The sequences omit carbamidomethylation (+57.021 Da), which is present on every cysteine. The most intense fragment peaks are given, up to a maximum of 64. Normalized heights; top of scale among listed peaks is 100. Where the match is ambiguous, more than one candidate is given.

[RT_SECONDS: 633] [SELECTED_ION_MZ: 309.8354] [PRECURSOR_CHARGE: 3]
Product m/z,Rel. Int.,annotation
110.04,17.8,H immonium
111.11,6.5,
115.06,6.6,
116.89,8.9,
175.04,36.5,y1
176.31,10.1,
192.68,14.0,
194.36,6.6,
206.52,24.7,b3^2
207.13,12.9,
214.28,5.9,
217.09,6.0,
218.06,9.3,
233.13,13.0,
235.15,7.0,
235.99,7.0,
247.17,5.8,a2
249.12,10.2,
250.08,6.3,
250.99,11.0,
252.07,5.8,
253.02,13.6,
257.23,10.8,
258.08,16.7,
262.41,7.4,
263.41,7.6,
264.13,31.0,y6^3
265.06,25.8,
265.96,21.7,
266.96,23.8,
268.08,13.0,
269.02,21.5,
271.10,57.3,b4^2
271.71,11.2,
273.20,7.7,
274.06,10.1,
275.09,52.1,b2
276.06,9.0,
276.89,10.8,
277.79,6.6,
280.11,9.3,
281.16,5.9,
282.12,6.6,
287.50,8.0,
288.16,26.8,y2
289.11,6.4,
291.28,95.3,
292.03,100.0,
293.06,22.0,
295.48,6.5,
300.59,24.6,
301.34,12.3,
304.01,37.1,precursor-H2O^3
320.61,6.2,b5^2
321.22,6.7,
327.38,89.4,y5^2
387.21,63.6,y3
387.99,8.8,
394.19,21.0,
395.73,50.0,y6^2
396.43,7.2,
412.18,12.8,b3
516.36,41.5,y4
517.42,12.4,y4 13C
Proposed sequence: HHHEVLR 0.99
Modified residues: none
Molecular formula: C40H62N16O10
Error: +1.0 ppm
Share of listed intensity explained: 44%
From protein: Nuclear receptor coactivator 2 (Ncoa2, Q61026)
Residues: 322-328
Species: Mus musculus
Observed mass: 926.484 Da
Stretches of unproven order: none

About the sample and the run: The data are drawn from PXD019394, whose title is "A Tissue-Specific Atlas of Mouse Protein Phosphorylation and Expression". The sample under study is from Mus musculus. Part of a tissue atlas of mouse protein expression and phosphorylation across nine tissues. These runs hold brain protein expression profiled by GeLC-MS, with 12 gel slices, and testis phosphoproteome profiled by SCX fractionation and IMAC enrichment, with 12 fractions each injected twice. Enzymatic digestion was performed using trypsin. The spectra come from LTQ Orbitrap, and fragmentation was by CID. Fragments were measured at unit resolution, so match them within 0.5 m/z.